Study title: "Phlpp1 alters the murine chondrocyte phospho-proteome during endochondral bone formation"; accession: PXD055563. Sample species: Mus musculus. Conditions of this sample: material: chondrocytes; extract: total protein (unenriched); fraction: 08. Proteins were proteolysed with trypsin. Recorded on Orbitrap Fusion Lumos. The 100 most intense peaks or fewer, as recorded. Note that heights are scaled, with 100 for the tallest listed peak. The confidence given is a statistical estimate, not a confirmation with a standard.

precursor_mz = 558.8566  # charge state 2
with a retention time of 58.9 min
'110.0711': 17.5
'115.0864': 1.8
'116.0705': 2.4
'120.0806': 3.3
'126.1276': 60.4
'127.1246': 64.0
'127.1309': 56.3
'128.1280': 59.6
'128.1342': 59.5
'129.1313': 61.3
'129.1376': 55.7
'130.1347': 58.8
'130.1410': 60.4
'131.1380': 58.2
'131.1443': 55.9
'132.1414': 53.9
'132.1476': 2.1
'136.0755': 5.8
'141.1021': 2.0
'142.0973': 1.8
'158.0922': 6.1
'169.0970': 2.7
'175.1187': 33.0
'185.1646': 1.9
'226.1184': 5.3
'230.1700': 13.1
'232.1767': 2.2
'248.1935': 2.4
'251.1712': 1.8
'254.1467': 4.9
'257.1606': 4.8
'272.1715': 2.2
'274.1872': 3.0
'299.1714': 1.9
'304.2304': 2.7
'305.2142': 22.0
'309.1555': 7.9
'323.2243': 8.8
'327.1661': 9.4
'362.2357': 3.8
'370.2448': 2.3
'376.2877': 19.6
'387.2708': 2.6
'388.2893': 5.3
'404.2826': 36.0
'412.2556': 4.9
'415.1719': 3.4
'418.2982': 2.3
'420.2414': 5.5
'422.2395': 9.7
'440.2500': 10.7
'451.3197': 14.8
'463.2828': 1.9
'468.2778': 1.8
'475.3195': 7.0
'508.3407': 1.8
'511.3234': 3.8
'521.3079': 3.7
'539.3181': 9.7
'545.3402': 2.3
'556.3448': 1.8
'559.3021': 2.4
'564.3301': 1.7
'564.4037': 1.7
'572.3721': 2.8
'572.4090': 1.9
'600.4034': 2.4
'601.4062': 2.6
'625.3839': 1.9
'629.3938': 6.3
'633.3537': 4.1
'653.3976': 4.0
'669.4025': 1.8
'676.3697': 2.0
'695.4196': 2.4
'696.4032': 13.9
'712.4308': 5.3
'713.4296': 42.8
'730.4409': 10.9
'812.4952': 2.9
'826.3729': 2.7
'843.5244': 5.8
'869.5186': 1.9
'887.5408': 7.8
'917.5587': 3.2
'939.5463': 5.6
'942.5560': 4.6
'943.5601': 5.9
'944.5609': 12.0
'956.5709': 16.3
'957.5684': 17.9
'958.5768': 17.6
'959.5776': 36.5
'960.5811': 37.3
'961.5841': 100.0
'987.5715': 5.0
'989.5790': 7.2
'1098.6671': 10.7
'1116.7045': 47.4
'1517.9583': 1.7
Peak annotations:
- 175.1187: y1
- 274.1872: y2
- 387.2708: y3
- 545.3402: y5
- 713.4296: y7
- 404.2826: b1
- 572.3721: b3
- 629.3938: b4
- 730.4409: b5
- 843.5244: b6
- 158.0922: y1-NH3
- 257.1606: y2-NH3
- 370.2448: y3-NH3
- 695.4196: y7-H2O
- 696.4032: y7-NH3
- 712.4308: b5-H2O
- 376.2877: a1
- 1116.7045: p
- 226.1184: internal-PAG
- 327.1661: internal-PAGT
- 440.2500: internal-PAGTL
- 539.3181: internal-PAGTLV
- 305.2142: whole tag
- 126.1276: reporter
- 127.1246: reporter
- 127.1309: reporter
- 128.1280: reporter
- 128.1342: reporter
- 129.1313: reporter
- 129.1376: reporter
- 130.1347: reporter
- 130.1410: reporter
- 131.1380: reporter
- 131.1443: reporter
- 132.1414: reporter
- 132.1476: reporter
Call: [+304.2071]-VPAGTLVR
Certainty: secure, 99%
Mods: a TMTpro tag on the N-terminus
Elemental formula: C44[13C]7H90N12[15N]2O13
Calculated monoisotopic mass: 1115.6987 Da
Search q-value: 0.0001
Observed mass: 1115.699 Da